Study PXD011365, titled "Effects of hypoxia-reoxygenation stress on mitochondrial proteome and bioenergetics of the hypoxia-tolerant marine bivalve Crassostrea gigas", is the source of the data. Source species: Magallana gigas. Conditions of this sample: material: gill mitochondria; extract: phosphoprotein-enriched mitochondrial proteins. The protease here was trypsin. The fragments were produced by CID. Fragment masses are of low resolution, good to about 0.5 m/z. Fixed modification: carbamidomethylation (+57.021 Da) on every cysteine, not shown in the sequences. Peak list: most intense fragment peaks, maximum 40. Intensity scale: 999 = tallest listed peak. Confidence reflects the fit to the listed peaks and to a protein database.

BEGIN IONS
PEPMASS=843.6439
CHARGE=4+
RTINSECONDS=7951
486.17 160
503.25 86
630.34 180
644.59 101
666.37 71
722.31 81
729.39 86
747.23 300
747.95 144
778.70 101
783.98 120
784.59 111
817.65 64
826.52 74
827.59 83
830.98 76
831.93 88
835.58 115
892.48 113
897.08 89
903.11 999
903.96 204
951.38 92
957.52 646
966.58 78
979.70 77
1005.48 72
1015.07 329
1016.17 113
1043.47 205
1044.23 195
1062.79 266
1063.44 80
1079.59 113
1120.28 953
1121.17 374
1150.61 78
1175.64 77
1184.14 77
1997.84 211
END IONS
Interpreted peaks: 486.17 is b5-NH3, 503.25 is b5, 666.37 is b6, 747.23 is y19^3+, 783.98 is y20-H2O^3+, 827.59 is y21^3+, 892.48 is b8, 903.11 is y23^3+, 951.38 is y24-H2O^3+, 957.52 is y24^3+, 1005.48 is b9, 1015.07 is y17^2+, 1043.47 is y27^3+ or b19-NH3^2+, 1062.79 is y28^3+ or y18-H2O^2+, 1120.28 is y19^2+, 1184.14 is y20^2+
Candidate sequences:
* WGSGDYPEIQPIGEDLKSEYEVWDDKSTK, 90%
Modifications: none
Calculated monoisotopic mass: 3370.5517 Da
Precursor mass error: -1.6 ppm
Intensity explained: 61%
Bonds covered: 6 of 28
Observed mass: 3370.546 Da